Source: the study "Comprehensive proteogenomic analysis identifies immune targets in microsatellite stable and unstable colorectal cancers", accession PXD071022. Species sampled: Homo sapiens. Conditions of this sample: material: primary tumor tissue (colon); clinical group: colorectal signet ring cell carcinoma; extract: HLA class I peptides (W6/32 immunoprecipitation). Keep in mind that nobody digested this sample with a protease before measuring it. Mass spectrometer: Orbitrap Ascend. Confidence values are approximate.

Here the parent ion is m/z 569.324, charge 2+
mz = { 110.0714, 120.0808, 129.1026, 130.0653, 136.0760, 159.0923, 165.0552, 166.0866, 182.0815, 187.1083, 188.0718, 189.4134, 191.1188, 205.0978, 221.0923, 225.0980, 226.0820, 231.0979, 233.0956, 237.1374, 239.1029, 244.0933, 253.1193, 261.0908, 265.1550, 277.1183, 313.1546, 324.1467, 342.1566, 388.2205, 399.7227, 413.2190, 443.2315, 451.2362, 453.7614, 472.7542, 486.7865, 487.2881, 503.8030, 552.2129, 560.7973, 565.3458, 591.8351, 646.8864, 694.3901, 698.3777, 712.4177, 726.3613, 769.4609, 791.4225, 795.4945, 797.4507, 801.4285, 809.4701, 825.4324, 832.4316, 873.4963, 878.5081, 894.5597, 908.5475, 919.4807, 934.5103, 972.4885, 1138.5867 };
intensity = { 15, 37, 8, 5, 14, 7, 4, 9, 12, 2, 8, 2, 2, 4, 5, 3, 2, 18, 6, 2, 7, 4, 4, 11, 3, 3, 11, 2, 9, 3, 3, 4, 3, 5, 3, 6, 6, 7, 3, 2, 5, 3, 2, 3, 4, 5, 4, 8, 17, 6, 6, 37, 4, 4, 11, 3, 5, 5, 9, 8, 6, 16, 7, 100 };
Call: NEVFRVKVF
Estimated confidence: high
Theoretical neutral mass: 1136.6342 Da | Matched intensity: 15% | Protein's organism: Homo sapiens | Residues the ladder does not order: N1-E2, F4-K7
Labelled peaks: 166.0866 -> y1 +F, 265.1550 -> y2 +V, 795.4945 -> y6, 894.5597 -> y7 +V, 244.0933 -> b2 +NE, 873.4963 -> b7, 486.7865 -> b8++ +V, 226.0820 -> b2-H2O, 120.0808 -> immonium F